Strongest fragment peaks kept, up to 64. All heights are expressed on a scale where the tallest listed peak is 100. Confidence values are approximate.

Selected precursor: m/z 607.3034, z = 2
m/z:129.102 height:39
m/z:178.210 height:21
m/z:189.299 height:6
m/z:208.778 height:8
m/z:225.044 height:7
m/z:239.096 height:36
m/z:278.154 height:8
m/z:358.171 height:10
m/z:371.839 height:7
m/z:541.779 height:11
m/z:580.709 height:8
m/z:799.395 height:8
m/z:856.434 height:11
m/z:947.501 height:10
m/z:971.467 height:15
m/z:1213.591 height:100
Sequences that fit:
1. GGKDDLVNHMK [probable]
Modified residues: none | Formula: C50H84N16O17S | Monoisotopic mass: 1212.5921 Da | Precursor error: +0.1 ppm | Explained intensity: 30% | Bonds covered: 4 of 10 | Protein match: UDP-glucuronosyltransferase (LOC113499670, A0A7E5W709) | Residues: 93-103 | Residues whose order the peaks leave open: G1-K3, D5-N8, M10-K11
Peaks accounted for:
m/z:129.102 height:39 ion:y1-H2O+
m/z:178.210 height:21 ion:?
m/z:189.299 height:6 ion:?
m/z:208.778 height:8 ion:?
m/z:225.044 height:7 ion:?
m/z:239.096 height:36 ion:?
m/z:278.154 height:8 ion:y2+
m/z:358.171 height:10 ion:b4+
m/z:371.839 height:7 ion:?
m/z:541.779 height:11 ion:?
m/z:580.709 height:8 ion:?
m/z:799.395 height:8 ion:b8+
m/z:856.434 height:11 ion:y7+
m/z:947.501 height:10 ion:?
m/z:971.467 height:15 ion:y8+
m/z:1213.591 height:100 ion:?

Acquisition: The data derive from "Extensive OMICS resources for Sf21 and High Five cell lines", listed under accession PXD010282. Species listed for the study: Spodoptera frugiperda and Trichoplusia ni. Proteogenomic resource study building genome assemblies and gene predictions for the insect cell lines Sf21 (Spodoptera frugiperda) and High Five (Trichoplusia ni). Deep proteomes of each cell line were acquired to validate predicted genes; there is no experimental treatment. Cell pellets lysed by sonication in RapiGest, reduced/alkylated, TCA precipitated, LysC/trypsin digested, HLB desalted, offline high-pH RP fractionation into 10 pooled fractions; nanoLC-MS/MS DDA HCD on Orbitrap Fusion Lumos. The sample: strain: High Five; material: cells; extract: tryptic peptides, high pH reversed-phase prefractionated; method: MaxQuant Andromeda peak list, HCD FTMS. The digestion used trypsin. Multiply charged fragments may be listed at their singly charged m/z, since the data were charge-deconvoluted.